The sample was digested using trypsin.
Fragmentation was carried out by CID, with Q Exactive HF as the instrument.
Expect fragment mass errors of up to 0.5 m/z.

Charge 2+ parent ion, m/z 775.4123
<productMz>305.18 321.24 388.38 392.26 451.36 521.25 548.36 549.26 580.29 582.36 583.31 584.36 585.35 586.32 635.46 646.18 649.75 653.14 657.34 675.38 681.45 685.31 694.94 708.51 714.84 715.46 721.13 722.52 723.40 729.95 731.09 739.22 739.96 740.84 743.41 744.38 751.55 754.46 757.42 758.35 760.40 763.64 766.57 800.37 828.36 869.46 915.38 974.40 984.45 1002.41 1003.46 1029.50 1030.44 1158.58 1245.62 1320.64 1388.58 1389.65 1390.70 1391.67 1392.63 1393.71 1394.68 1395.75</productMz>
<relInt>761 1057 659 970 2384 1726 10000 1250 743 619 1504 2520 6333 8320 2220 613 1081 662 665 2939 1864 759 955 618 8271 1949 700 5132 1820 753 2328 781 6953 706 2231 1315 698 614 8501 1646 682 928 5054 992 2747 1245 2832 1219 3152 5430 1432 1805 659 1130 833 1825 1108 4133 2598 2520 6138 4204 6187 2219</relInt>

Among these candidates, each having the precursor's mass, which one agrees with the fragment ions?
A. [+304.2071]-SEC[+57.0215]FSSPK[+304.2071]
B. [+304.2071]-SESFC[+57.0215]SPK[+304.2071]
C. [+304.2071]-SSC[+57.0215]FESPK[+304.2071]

Option A, [+304.2071]-SEC[+57.0215]FSSPK[+304.2071]. Matches among the b and y ions: 13 for A, 9 for B and 7 for C.

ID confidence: firm
Marked peaks: y2 at 548.36, b6 at 1002.41, y4 at 722.52, parent-H2O++ at 766.57, b6-H2O at 984.45, b5 at 915.38, b4 at 828.36, y1 at 451.36, y3 at 635.46, b3 at 681.45, y4 13C at 723.40, y6 at 1029.50, b2 at 521.25, b6 13C at 1003.46, y2 13C at 549.26, y5 at 869.46, y7 at 1158.58, a4 at 800.37, b1 at 392.26, y6 13C at 1030.44